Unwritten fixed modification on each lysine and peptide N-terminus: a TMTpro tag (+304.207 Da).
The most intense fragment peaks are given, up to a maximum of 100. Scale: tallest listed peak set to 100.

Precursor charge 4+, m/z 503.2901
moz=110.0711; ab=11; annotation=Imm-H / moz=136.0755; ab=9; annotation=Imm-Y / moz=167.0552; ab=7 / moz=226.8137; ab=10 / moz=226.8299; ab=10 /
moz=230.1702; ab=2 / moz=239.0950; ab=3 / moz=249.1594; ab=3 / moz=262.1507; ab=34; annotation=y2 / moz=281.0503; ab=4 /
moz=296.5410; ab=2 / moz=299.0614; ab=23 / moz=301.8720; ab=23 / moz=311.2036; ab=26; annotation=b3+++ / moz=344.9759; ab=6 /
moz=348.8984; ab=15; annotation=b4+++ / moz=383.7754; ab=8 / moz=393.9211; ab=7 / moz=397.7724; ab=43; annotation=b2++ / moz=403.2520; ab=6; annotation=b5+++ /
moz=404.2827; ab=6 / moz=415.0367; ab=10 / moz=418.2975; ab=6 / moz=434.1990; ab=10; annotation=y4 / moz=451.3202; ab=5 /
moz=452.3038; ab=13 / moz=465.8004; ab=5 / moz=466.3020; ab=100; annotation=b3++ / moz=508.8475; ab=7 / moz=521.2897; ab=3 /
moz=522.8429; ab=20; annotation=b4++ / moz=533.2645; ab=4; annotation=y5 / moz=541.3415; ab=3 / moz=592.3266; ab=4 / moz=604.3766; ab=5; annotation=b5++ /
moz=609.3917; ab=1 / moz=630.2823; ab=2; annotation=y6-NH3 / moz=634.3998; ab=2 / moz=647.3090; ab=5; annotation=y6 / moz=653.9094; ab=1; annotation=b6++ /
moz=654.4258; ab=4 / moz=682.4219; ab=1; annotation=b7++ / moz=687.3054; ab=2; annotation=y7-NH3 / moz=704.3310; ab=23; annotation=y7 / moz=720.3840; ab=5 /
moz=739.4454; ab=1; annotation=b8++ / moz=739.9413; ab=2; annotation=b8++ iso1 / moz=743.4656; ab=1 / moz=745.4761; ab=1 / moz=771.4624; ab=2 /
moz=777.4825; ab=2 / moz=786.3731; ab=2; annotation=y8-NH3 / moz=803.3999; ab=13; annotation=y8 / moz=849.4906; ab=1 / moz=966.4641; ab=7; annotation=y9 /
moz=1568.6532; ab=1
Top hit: GKHLYVGNVGDSR 0.99
Modifications: only the fixed ones; Molecular formula: C76[13C]14H146N22[15N]4O25; Monoisotopic mass: 2009.1304 Da; Precursor error: +0.5 ppm; Matched intensity: 64%; Bonds covered: 9 of 12; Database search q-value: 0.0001; Protein: Protein phosphatase (Bd0397, Q6MQR3); Protein's organism: Bdellovibrio bacteriovorus; Measured neutral mass: 2009.131 Da; Residues whose order the peaks leave open: G1-K2, G10-D11, S12-R13

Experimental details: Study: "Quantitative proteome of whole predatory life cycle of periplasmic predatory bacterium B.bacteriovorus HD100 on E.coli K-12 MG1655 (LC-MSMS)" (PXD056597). Sampled organism(s): Bdellovibrio bacteriovorus HD100. Conditions of this sample: strain: HD100 and K-12 MG1655; material: cell pellet; genotype: wild type; medium: Ca/HEPES buffer. Protease used: trypsin. Acquired on Orbitrap Fusion Lumos.